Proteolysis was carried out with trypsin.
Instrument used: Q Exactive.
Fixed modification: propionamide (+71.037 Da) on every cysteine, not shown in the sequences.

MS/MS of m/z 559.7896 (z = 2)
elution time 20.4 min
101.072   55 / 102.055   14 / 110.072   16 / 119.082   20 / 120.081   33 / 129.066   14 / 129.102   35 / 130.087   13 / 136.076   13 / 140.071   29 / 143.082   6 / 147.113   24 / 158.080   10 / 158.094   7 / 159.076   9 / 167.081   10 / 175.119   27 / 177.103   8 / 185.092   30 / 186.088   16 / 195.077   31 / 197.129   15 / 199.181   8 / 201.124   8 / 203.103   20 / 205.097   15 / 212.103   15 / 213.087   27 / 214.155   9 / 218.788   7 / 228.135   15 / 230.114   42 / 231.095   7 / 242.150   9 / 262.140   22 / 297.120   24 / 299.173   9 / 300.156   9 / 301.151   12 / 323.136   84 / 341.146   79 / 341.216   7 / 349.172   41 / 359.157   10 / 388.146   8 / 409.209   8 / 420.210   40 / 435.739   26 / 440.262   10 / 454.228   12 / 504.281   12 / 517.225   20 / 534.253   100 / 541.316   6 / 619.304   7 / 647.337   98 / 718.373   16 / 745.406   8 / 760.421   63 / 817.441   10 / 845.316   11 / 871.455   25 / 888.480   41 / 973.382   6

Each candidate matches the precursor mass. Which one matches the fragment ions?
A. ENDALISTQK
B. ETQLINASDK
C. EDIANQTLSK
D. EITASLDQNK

B fits best. Matched b and y ion counts: 1 for A, 10 for B, 1 for C and 1 for D.

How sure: 0.99
Marked peaks: {"Q immonium": 101.072, "a1": 102.055, "y1-H2O": 129.102, "y1-NH3": 130.087, "y1": 147.113, "int(NA-CO)": 158.094, "int(AS)": 159.076, "int(NA)": 186.088, "a2": 203.103, "int(TQ-H2O)": 212.103, "b2-H2O": 213.087, "int(QL-CO)": 214.155, "int(IN)": 228.135, "int(TQ)": 230.114, "b2": 231.095, "int(QL)": 242.150, "y2": 262.140, "int(INA)": 299.173, "b3-H2O": 341.146, "int(LIN)": 341.216, "y3": 349.172, "b3": 359.157, "int(NASD)": 388.146, "y4": 420.210, "y8-H2O²⁺": 435.739, "b4-H2O": 454.228, "y5-NH3": 517.225, "y5": 534.253, "y6": 647.337, "y7": 760.421, "y8-NH3": 871.455, "y8": 888.480}